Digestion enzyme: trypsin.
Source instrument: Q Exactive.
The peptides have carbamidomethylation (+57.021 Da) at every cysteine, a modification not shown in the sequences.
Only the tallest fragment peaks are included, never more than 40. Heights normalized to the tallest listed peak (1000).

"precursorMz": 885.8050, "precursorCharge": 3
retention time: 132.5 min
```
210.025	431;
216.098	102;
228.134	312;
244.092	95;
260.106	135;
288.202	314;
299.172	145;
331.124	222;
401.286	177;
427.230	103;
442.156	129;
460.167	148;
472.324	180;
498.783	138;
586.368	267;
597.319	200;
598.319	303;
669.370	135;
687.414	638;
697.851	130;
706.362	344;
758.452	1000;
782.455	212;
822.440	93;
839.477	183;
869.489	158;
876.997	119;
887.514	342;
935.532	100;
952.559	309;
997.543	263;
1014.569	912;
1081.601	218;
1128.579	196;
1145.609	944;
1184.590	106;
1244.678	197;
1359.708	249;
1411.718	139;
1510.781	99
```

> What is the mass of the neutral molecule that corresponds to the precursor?
Result 2654.393 Da; calc: (m/z − 1.00728) × 3.

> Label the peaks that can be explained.
216.098: int. SQ
228.134: b2
244.092: int. QD
260.106: int. MQ
288.202: y2
299.172: b3
331.124: int. SQD
401.286: y3
427.230: b4
460.167: int. ESQD
472.324: y4
498.783: y9-H2O²⁺
586.368: y5
669.370: b6
687.414: y6
697.851: b13-NH3²⁺
706.362: b13²⁺
758.452: y7
782.455: b7
822.440: b8-NH3
839.477: b8
869.489: y8-NH3
935.532: b9-NH3
952.559: b9
997.543: y9-NH3
1014.569: y9
1081.601: b10
1128.579: y10-NH3
1145.609: y10
1184.590: b22²⁺
1244.678: y11
1359.708: y12
1411.718: b13
1510.781: b14

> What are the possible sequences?
INAQKNLGIESQDVMQQATNAILR
Probability: 0.99
Close rivals: nothing close

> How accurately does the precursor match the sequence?
Against the calculated m/z of 885.8009, the error is +4.6 ppm.